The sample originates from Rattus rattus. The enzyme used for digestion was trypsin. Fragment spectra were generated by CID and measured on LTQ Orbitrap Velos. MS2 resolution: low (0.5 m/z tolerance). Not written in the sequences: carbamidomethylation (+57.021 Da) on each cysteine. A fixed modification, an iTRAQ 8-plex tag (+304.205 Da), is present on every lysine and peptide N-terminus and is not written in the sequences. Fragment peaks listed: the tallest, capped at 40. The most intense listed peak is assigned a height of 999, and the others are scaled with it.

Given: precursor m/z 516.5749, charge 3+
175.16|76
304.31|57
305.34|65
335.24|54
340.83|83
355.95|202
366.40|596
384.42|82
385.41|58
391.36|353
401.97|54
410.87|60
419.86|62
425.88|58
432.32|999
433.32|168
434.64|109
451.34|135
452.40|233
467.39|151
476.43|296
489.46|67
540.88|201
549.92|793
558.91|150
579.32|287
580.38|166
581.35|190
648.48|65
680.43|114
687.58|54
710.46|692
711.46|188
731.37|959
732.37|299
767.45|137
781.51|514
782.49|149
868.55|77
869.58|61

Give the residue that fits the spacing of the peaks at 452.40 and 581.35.
Taking the difference yields 128.95, in agreement with glutamate (E), residue mass 129.04.

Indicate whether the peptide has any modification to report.
Yes, record oxidation on M7.

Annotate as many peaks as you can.
y1 +R at 175.16; y2 +C at 335.24; y3 +P at 432.32; y4 +M(+15.99) at 579.32; y5 +T at 680.43; y5^2 at 340.83; y6 +S at 767.45; y6^2 at 384.42; y7^2 +A at 419.86; b1 +F at 452.40; b2 +E at 581.35; b3 +E at 710.46; b3^2 at 355.95; b4 +A at 781.51; b4^2 at 391.36; b5 +S at 868.55; b5^2 at 434.64; b7^2 +TM(+15.99) at 558.91; b9^2 +PC at 687.58; y7-18^2 at 410.87; b5-18^2 at 425.88; b6-18^2 at 476.43; b7-18^2 at 549.92; y3 isotope at 433.32; b3 isotope at 711.46; b4 isotope at 782.49

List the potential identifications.
- FEEASTM(+15.99)PCR [99%]

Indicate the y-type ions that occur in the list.
y1, y2, y3, y4, y5, y6 and y7.

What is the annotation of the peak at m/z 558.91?
It is b7^2 at m/z 558.91: the first 7 residues (FEEASTM), charge 2+.

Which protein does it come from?
Transducin beta-like protein 2 (Tbl2, A6J0E6, Rattus norvegicus), residues 322 to 331.